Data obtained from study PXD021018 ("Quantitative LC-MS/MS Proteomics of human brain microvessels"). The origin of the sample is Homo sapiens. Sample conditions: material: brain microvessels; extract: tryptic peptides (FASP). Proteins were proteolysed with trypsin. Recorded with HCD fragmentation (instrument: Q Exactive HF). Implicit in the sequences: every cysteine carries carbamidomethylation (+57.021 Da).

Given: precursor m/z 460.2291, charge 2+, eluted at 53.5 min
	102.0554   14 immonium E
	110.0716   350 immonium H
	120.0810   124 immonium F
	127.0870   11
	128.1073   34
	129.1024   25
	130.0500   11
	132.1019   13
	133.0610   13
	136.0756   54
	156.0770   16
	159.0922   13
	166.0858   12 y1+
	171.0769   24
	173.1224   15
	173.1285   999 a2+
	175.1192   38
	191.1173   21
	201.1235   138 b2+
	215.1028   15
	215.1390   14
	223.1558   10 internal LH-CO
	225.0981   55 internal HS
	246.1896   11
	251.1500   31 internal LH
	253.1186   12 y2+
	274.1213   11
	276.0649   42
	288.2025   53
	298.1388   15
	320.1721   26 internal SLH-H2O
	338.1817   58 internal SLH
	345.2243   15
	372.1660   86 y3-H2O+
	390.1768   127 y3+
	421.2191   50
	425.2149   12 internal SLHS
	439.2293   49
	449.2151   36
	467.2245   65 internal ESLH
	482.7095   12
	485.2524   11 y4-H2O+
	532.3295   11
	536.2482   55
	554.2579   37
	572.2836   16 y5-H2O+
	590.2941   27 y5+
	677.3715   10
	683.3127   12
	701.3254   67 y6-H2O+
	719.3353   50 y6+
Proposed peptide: SLESLHSF (confidence 98%)
PTMs: none
Mass error: -1.1 ppm
Matched intensity: 76%
Cleavages seen: 5 of 7
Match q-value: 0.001
Protein match: Plectin (PLEC, Q15149)
Organism: Homo sapiens
Measured neutral mass: 918.444 Da
Cleavage: one end was not made by the enzyme
Residues whose order the peaks leave open: S1-L2, S4-L5